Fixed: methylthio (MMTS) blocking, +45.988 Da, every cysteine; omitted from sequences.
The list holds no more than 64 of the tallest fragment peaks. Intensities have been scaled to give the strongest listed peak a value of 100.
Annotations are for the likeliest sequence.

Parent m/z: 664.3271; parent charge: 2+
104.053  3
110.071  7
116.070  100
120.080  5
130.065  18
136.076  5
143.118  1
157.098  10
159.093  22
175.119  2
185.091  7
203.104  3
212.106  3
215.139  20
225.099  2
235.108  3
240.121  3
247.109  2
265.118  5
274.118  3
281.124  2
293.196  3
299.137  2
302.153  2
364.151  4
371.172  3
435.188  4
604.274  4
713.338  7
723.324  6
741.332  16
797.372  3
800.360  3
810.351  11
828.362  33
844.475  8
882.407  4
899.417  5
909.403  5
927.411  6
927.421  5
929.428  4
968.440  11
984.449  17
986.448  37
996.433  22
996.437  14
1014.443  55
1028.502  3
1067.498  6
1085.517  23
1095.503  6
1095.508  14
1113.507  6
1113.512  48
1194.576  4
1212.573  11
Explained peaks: 116.070 y1, 215.139 y2, 185.091 b2, 299.137 b3, 604.274 b6, 741.332 b7, 371.172 b7^2, 828.362 b8, 1014.443 b9, 1113.512 b10, 1212.573 b11, 281.124 b3-18, 723.324 b7-18, 810.351 b8-18, 996.433 b9-18, 1095.503 b10-18, 1194.576 b11-18, 157.098 a2, 713.338 a7, 986.448 a9, 1085.517 a10, 225.099 int HS, 235.108 int SF, 274.118 int SW, 110.071 H immonium, 120.080 F immonium, 159.093 W immonium
Leading candidate: SPNSFAHSWVVP
Assignment confidence: 99%
Formula: C62H86N16O17 | Calculated monoisotopic mass: 1326.6357 Da | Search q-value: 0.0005 | Termini: one end was not made by the enzyme

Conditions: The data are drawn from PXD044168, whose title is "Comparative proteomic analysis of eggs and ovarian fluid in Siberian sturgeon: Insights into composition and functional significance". The biological source of the sample is Acipenser baerii. Proteins were digested with trypsin. Measurements were performed with Orbitrap Exploris 480 as the instrument.